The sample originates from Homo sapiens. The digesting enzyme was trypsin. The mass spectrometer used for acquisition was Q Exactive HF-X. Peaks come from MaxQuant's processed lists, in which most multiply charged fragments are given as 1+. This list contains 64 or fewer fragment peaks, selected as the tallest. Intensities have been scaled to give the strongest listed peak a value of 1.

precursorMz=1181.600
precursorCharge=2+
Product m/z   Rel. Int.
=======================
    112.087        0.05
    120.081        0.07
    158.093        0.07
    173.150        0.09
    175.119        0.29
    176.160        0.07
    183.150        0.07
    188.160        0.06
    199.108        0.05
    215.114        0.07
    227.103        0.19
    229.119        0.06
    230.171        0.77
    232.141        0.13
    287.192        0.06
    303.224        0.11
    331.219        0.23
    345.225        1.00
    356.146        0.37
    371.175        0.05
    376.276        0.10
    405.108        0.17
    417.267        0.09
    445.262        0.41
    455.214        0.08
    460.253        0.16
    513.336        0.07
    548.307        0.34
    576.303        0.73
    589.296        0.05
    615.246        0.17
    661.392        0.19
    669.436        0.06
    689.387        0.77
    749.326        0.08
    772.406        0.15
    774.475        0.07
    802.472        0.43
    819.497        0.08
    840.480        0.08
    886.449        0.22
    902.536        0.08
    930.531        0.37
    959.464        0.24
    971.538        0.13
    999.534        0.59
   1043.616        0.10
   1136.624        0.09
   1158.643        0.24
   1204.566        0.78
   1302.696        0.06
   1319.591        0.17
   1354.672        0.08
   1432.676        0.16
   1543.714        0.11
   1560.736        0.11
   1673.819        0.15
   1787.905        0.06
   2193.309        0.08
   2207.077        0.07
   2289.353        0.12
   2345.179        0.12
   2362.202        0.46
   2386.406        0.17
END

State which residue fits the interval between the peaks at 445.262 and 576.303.
That is a gap of 131.041, so it matches methionine (M) (residue mass 131.040).

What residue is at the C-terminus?
Arginine (R).

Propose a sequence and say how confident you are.
(+229.16)-TNMLLQLDGSTPIC(+57.02)EDIGR
Reliability: near certain, 99%

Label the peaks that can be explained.
- Imm-R-NH3, 112.09
- y(1)-NH3, 158.09
- y(1), 175.12
- int. TP, 199.11
- y(2)-NH3, 215.11
- int. LD, 229.12
- whole tag, 230.17
- y(2), 232.14
- a(1), 303.22
- b(1), 331.22
- y(3), 345.23
- int. PIC(+57.02), 371.18
- int. C(+57.02)ED, 405.11
- a(2), 417.27
- b(2), 445.26
- y(4), 460.25
- a(3), 548.31
- b(3), 576.30
- y(5), 589.30
- int. PIC(+57.02)ED, 615.25
- a(4), 661.39
- b(4), 689.39
- y(6), 749.33
- a(5), 774.48
- b(5), 802.47
- a(6), 902.54
- b(6), 930.53
- y(8), 959.46
- b(7), 1043.62
- b(8), 1158.64
- y(11), 1204.57
- b(10), 1302.70
- y(12), 1319.59
- y(13), 1432.68
- y(14)-NH3, 1543.71
- y(14), 1560.74
- y(15), 1673.82
- prec, 2362.20

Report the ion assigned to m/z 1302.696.
m/z 1302.696 corresponds to b(10), i.e. the first 10 residues (TNMLLQLDGS), charge 1+.

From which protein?
Mitochondrial-processing peptidase subunit beta (PMPCB, O75439), residues 406 to 424.

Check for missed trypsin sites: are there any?
Missed sites: 0.

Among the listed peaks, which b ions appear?
b1, b2, b3, b4, b5, b6, b7, b8 and b10.